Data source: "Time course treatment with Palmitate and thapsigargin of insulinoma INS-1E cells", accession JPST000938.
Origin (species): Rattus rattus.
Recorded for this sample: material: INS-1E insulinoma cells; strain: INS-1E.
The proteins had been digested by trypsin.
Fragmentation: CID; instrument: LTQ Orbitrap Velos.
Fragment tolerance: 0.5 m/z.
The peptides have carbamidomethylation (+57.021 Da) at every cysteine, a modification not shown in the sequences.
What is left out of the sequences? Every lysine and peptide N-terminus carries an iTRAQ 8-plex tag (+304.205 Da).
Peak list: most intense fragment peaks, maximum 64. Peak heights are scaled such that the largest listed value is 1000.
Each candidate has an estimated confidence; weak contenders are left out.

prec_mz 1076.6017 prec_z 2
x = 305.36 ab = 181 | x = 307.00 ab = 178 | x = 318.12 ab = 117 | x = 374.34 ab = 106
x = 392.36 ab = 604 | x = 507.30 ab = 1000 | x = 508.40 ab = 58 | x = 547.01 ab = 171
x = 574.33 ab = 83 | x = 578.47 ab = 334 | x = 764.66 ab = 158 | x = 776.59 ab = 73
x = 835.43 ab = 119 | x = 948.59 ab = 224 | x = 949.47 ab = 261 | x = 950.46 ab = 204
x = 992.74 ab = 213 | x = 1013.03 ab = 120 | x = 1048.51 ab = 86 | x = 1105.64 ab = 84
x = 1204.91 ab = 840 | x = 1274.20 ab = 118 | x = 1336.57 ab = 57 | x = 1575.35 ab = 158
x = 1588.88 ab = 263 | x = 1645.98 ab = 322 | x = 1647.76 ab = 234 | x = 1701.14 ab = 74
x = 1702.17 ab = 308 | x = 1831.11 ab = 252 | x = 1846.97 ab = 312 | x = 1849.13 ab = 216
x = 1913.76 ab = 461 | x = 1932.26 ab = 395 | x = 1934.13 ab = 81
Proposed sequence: SDAPTGDVLLDEALK 99%
Molecular formula: C80[13C]14H158N22[15N]2O32 | Backbone bonds with an ion: 10 of 14 | Stretches of unproven order: P4-T5, G6-D7, L10-D11, E12-A13
Identified fragments: 764.66 = y4, 992.74 = y6, 1105.64 = y7, 1204.91 = y8, 1645.98 = y13, 392.36 = b1, 507.30 = b2, 578.47 = b3, 776.59 = b5, 948.59 = b7, 1588.88 = b13, 1702.17 = b14, 508.40 = b2+i